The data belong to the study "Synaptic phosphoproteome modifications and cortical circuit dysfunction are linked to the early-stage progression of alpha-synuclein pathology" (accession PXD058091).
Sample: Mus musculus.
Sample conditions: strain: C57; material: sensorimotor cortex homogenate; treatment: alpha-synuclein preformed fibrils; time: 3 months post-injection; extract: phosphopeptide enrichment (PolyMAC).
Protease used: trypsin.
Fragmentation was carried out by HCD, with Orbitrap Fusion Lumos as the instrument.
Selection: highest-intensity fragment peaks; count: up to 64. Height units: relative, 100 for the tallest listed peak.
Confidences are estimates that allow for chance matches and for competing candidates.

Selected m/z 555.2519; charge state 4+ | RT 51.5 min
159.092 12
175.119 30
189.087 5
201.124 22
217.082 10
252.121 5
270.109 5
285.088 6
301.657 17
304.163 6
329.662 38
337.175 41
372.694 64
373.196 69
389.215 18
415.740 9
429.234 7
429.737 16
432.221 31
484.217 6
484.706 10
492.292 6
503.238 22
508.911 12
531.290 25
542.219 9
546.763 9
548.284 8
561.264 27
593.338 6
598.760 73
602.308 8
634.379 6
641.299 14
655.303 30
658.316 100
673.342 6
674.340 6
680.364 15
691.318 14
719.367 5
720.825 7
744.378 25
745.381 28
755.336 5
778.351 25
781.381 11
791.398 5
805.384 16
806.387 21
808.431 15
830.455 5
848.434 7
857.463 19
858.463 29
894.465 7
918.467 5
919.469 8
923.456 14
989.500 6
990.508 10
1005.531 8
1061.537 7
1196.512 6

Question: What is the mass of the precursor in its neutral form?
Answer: That works out to 2216.978 Da: (m/z − 1.00728) × 4.

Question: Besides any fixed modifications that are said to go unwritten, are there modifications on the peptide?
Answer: Yes, the following: carbamidomethylation on C8 and carbamidomethylation on C14.

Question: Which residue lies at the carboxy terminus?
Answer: Arginine [R].

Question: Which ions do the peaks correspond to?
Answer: 175.119 y1 +R | 304.163 y2 +E | 432.221 y3 +Q | 531.290 y4 +V | 691.318 y5 +C(cam) | 778.351 y6 +S | 1196.512 b10 | 598.760 b10^2 | 655.303 b11^2 +L | 720.825 b12^2 +M | 755.336 b13-H2O^2 | 201.124 a2

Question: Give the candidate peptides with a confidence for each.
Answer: IDDGHRLC(cam)NDLMSC(cam)VQER, 0.99
Apparently also in the isolation window: HLDHVAALFPGDVDR, charge 3, m/z 554.62; its peaks: 389.215 y3 | 503.238 b4 | 561.264 y5 | 602.308 b5 | 658.316 y6 | 673.342 b6 | 744.378 b7 | 805.384 y7 | 857.463 b8 | 918.467 y8